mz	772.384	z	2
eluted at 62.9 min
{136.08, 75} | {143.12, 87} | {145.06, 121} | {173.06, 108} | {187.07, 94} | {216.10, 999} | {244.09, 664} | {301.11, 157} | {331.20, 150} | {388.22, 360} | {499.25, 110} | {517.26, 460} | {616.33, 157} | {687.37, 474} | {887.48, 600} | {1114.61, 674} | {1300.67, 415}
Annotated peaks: 145.06 -> a1, 173.06 -> b1, 187.07 -> GE internal, 216.10 -> a2, 244.09 -> b2, 301.11 -> b3, 331.20 -> y3, 388.22 -> y4, 499.25 -> y5-H2O, 517.26 -> y5, 616.33 -> y6, 687.37 -> y7, 887.48 -> y9, 1114.61 -> y12, 1300.67 -> y14
Suggested sequence: [Carbamidomethyl]-DAGEGGLSLAVEGPSK [medium] or D[Carbamidomethyl]AGEGGLSLAVEGPSK [very low]
Protein: Filamin-C (Flnc, Q8VHX6)
Location: 1887-1902
Precursor neutral mass: 1542.753 Da

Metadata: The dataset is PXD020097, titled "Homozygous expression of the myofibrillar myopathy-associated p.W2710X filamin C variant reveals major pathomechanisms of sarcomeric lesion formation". Source species: Mus musculus. Experimental condition: material: soleus muscle fiber sarcoplasm, laser-microdissected; extract: tryptic digest. Protein digestion was performed with trypsin. Spectra were acquired on Q Exactive.